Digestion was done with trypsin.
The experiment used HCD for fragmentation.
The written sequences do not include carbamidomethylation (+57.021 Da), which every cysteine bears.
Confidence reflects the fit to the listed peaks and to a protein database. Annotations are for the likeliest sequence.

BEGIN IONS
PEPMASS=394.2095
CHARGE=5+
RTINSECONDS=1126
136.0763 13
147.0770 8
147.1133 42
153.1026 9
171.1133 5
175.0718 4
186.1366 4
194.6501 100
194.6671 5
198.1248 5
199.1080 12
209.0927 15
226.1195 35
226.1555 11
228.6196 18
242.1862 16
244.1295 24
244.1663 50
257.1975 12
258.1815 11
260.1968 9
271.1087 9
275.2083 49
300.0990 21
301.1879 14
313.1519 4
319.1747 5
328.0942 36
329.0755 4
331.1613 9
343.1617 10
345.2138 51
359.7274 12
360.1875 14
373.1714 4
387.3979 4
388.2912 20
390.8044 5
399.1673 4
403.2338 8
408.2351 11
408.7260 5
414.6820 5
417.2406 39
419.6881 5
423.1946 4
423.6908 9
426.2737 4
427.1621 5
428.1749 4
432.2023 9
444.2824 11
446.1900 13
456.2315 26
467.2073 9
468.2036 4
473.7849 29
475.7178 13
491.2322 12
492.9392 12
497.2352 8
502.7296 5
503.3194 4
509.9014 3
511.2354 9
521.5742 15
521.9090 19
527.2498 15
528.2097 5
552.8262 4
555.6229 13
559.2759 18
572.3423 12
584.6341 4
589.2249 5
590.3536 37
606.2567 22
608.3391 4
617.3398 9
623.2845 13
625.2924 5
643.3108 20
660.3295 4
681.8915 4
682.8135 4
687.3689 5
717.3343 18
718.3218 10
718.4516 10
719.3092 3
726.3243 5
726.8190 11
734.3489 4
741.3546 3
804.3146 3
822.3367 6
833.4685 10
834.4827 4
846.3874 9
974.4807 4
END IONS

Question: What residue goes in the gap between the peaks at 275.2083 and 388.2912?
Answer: The interval measures 113.0829 and matches leucine or isoleucine (L/I), residue mass 113.0841.

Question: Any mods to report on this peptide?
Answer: Nope.

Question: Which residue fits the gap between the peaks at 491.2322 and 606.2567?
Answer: Gap of 115.0245 observed, consistent with residue mass 115.0269 for aspartate (D).

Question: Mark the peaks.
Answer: 147.0770: internal-SS-CO; 147.1133: y1; 175.0718: internal-SS; 186.1366: y3-NH3(2+); 194.6501: y3(2+); 198.1248: b2-H2O; 199.1080: b2-NH3; 242.1862: internal-LK; 244.1295: internal-DK; 257.1975: y2-H2O; 258.1815: y2-NH3; 275.2083: y2; 313.1519: internal-DKS-H2O; 331.1613: internal-DKS; 343.1617: b4-NH3; 359.7274: y6(2+); 360.1875: b4; 373.1714: internal-DKE; 388.2912: y3; 390.8044: prec-NH3(5+); 408.2351: y7-H2O(2+); 408.7260: y7-NH3(2+); 417.2406: y7(2+); 423.1946: b8-H2O(2+); 423.6908: b8-NH3(2+); 432.2023: b8(2+); 446.1900: internal-DKSD; 467.2073: b9-NH3(2+); 473.7849: y8(2+); 475.7178: b9(2+); 491.2322: b5; 492.9392: y13(3+); 503.3194: y4; 511.2354: b10(2+); 527.2498: b15(3+); 555.6229: y15(3+); 572.3423: y5-H2O; 584.6341: y16(3+); 589.2249: b6-NH3; 590.3536: y5; 606.2567: b6; 608.3391: y11-H2O(2+); 617.3398: y11(2+); 625.2924: b12(2+); 717.3343: b7-NH3; 718.4516: y6; 734.3489: b7; 833.4685: y7

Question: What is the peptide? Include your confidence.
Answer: {"KSSGMDKESALDKSDLKK": "99%"}

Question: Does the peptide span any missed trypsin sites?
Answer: 4 in total, after K1, K7, K13 and K17.

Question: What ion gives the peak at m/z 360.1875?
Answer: Identity of m/z 360.1875: b4 - the first 4 residues (KSSG), charge 1+.

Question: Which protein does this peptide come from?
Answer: Zinc finger protein 148 (ZNF148, Q9UQR1), residues 323 to 340.